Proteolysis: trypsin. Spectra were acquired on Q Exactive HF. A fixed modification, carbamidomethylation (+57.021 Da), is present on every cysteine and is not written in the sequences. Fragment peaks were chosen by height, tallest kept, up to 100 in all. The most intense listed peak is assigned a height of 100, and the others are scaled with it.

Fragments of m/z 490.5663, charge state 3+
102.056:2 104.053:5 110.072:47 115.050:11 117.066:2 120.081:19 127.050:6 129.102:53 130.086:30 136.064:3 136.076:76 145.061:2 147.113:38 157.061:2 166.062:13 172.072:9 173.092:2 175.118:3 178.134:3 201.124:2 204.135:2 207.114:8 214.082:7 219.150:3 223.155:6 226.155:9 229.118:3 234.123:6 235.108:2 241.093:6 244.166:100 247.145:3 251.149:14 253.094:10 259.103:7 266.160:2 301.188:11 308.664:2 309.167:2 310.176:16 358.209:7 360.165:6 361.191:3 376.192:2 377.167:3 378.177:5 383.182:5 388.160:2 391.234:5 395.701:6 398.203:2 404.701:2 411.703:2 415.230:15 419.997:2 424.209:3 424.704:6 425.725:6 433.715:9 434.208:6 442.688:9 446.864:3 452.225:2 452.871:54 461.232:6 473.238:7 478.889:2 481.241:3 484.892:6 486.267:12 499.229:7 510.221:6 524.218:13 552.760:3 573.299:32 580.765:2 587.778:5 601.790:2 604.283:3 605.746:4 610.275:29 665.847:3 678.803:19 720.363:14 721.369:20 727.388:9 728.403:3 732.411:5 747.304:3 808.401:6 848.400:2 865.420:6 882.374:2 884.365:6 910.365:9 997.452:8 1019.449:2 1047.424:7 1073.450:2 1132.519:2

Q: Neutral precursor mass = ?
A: First m/z − 1.00728, then × 3: 1468.677 Da.

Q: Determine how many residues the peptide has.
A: 11 amino acid residues.

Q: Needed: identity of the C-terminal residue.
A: Lysine (K)

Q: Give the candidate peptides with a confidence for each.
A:
1. LHDRNETMYYK (confident)

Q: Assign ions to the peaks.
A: 102.056 = E immonium, 104.053 = M immonium, 110.072 = H immonium, 129.102 = y1-H2O, 130.086 = y1-NH3, 136.076 = Y immonium, 147.113 = y1, 223.155 = a2, 251.149 = b2, 310.176 = y2, 383.182 = b6++, 424.704 = b7-H2O++, 433.715 = b7++, 452.871 = y10+++, 473.238 = y3, 484.892 = parent-NH3+++, 499.229 = b8++, 552.760 = y8++, 580.765 = b9++, 604.283 = y4, 610.275 = y9++, 678.803 = y10++, 848.400 = b7-H2O, 997.452 = b8